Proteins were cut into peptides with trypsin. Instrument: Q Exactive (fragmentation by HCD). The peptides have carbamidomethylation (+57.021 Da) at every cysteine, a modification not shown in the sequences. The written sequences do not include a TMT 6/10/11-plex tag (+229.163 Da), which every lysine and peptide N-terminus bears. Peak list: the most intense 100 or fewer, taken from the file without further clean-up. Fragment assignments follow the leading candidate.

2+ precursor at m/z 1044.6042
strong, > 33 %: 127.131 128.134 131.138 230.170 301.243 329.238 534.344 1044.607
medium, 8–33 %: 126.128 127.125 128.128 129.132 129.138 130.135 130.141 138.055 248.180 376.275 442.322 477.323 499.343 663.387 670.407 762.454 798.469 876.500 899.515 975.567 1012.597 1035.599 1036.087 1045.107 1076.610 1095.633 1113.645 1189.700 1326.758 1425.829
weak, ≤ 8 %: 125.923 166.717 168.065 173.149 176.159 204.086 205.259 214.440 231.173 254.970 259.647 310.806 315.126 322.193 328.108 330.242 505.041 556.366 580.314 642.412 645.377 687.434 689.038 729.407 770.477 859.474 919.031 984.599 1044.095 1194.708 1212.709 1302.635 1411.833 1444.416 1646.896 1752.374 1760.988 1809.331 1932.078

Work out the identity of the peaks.
y1 (376.275) | y2 (477.323) | y3 (534.344) | y4 (663.387) | y5 (762.454) | y6 (876.500) | y7 (975.567) | y8 (1076.610) | y9 (1189.700) | y14 (1646.896) | b1 (329.238) | b2 (442.322) | b3 (499.343) | b4 (556.366) | b5 (670.407) | b6 (798.469) | b7 (899.515) | b8 (1012.597) | b9 (1113.645) | b10 (1212.709) | b11 (1326.758) | b12 (1425.829) | y4-H2O (645.377) | y6-NH3 (859.474) | b9-H2O (1095.633) | b10-H2O (1194.708) | a1 (301.243) | a5 (642.412) | a6 (770.477) | a8 (984.599) | p-H2O^2 (1035.599) | p-NH3^2 (1036.087) | p^2 (1044.607) | intact tag (230.170) | tag reporter (126.128) | tag reporter (127.125) | tag reporter (127.131) | tag reporter (128.128) | tag reporter (128.134) | tag reporter (129.132) | tag reporter (129.138) | tag reporter (130.135) | tag reporter (130.141) | tag reporter (131.138) | intact tag M+1 (231.173) | b1 M+1 (330.242) | p^2 M+1 (1045.107)

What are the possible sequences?
  VLGGNQTLTVNVEGTK (99%)